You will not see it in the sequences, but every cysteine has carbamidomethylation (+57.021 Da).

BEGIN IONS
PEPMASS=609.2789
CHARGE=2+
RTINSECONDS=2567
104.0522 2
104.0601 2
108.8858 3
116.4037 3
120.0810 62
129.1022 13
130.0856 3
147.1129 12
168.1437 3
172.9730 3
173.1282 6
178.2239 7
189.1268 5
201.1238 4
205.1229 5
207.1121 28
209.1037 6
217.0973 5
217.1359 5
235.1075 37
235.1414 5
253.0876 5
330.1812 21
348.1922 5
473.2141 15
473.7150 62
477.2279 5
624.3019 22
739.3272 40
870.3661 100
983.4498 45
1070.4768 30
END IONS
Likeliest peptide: FSIMDFNSEK
Assignment confidence: 99%
PTMs: none
Theoretical neutral mass: 1216.5434 Da
Explained intensity: 77%
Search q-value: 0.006
Observed mass: 1216.543 Da
Order not fixed by the main ion series: N7-E9
Assignments: immonium M at 104.0522; immonium F at 120.0810; y1-H2O at 129.1022; y1-NH3 at 130.0856; y1 at 147.1129; SI-CO internal at 173.1282; SI internal at 201.1238; a2 at 207.1121; b2-H2O at 217.0973; b2 at 235.1075; b3-H2O at 330.1812; b3 at 348.1922; y4 at 477.2279; y5 at 624.3019; y6 at 739.3272; y7 at 870.3661; y8 at 983.4498; y9 at 1070.4768

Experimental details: Note that the data were acquired on Orbitrap Fusion ETD with HCD fragmentation. The peptides are synthetic standards.